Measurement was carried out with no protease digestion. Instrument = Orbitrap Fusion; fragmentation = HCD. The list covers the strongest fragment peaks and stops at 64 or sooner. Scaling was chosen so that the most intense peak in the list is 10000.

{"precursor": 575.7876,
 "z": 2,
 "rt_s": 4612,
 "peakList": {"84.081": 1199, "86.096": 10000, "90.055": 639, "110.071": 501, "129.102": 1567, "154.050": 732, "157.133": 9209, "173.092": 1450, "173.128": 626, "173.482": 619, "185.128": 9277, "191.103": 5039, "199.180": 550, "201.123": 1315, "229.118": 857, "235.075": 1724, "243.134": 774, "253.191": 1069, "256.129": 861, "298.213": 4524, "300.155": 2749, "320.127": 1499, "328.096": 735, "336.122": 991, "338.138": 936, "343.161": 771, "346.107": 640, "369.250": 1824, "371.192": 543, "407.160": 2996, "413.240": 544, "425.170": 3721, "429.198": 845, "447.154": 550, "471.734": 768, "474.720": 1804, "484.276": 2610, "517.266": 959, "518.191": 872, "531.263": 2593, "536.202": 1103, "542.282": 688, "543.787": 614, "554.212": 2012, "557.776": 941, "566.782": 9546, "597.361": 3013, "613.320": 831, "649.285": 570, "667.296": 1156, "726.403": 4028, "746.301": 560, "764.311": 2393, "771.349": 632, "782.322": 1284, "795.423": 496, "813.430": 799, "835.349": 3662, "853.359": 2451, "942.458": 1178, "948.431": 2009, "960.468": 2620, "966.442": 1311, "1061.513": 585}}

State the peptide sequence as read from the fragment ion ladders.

For precursor m/z 575.7876 and charge 2+: neutral mass 1149.561 Da.

y series, read from the C-terminus, starting from water plus a proton (19.018):
y1 90.055: +71.037 = A
y2 191.103: +101.048 = T
y3 338.138: +147.035 = M(+15.99)
y4 425.170: +87.032 = S
y5 554.212: +129.042 = E
y6 667.296: +113.084 = L/I
y7 782.322: +115.026 = D
y8 853.359: +71.037 = A
y9 966.442: +113.083 = L/I
Subtracting the last y ion from MH+: 184.13 = possibly A + L/I (order not shown)

Take a proton (1.007) as the start and read the b series from the N-terminus:
b2 185.128: +184.121 = possibly A + L/I (order not shown)
b3 298.213: +113.085 = L/I
b4 369.250: +71.037 = A
b5 484.276: +115.026 = D
b6 597.361: +113.085 = L/I
b7 726.403: +129.042 = E
b8 813.430: +87.027 = S
b9 960.468: +147.038 = M(+15.99)
b10 1061.513: +101.045 = T
(MH+ - H2O) less the final b ion: 71.04 = A

Result: <184.121>LADLESM(ox)TA, incomplete where a mass is shown. Any L could be I.

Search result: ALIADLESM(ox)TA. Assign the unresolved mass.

184.121: AL, 184.121 by calculation
The peptide's calculated mass is 1149.559 Da.

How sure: very strong, 99%
Marked peaks:
mz,ion
86.10,immonium L/I
90.06,y1
157.13,a2
173.09,y2-H2O
185.13,b2
191.10,y2
201.12,internal DL-CO
229.12,internal DL
235.08,internal SM(ox)
243.13,internal LE
298.21,b3
300.16,internal IAD
320.13,y3-H2O
336.12,internal SM(ox)T
338.14,y3
369.25,b4
407.16,y4-H2O
413.24,internal LIAD
425.17,y4
429.20,internal ADLE
484.28,b5
536.20,y5-H2O
543.79,precursor-CH4SO++
554.21,y5
566.78,precursor-H2O++
597.36,b6
649.29,y6-H2O
667.30,y6
726.40,b7
764.31,y7-H2O
782.32,y7
795.42,b8-H2O
813.43,b8
835.35,y8-H2O
853.36,y8
942.46,b9-H2O
948.43,y9-H2O
960.47,b9
966.44,y9
1061.51,b10